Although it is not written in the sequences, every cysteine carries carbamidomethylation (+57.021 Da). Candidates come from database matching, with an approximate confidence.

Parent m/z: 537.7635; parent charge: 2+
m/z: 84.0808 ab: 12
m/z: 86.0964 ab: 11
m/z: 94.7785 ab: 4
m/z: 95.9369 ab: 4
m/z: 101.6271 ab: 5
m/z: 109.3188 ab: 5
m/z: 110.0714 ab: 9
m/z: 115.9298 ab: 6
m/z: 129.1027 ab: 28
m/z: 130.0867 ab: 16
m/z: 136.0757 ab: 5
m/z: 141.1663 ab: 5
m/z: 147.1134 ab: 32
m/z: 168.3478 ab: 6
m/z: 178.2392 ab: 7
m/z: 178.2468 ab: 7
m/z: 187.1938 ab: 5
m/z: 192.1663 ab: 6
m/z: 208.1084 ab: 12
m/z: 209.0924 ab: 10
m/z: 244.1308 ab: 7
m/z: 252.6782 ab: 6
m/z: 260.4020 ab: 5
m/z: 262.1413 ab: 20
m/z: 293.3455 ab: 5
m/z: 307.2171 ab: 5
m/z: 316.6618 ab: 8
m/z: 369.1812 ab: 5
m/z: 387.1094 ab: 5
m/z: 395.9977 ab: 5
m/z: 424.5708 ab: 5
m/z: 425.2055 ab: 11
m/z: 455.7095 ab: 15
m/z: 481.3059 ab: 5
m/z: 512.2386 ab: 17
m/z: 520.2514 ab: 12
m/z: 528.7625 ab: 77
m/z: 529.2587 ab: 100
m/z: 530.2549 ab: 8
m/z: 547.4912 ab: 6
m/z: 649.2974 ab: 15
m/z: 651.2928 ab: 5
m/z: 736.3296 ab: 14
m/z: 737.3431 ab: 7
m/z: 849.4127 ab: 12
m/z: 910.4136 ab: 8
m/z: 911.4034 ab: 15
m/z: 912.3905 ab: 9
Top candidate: QPLSHSYDK
Confidence: firm, 99%
Modified residues: none; Theoretical neutral mass: 1073.5142 Da; Mass error: -1.6 ppm; Backbone bonds with an ion: 7 of 8; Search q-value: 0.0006; Stretches of unproven order: Q1-P2
Peaks accounted for:
y1+ 147.11
y2+ 262.14
y3+ 425.21
y4+ 512.24
y5+ 649.30
y6+ 736.33
y7+ 849.41
y1-H2O+ 129.10
y1-NH3+ 130.09
y2-H2O+ 244.13
b2-H2O+ 208.11
b2-NH3+ 209.09
b6-H2O++ 316.66
b8-H2O+ 910.41
b8-H2O++ 455.71
prec-H2O++ 528.76
prec-NH3++ 529.26
immonium K-NH3 84.08
immonium L/I 86.10
immonium H 110.07
immonium Y 136.08

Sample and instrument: Sample species: Prevotella intermedia ATCC 25611 = DSM 20706. Recorded for this sample: strain: ATCC 25611; medium: brain-heart infusion and tryptic soy broth with hemin, vitamin K and cysteine; time: 24 h growth. Digestion enzyme: trypsin. Note that the data were acquired on Orbitrap Fusion Lumos with HCD fragmentation.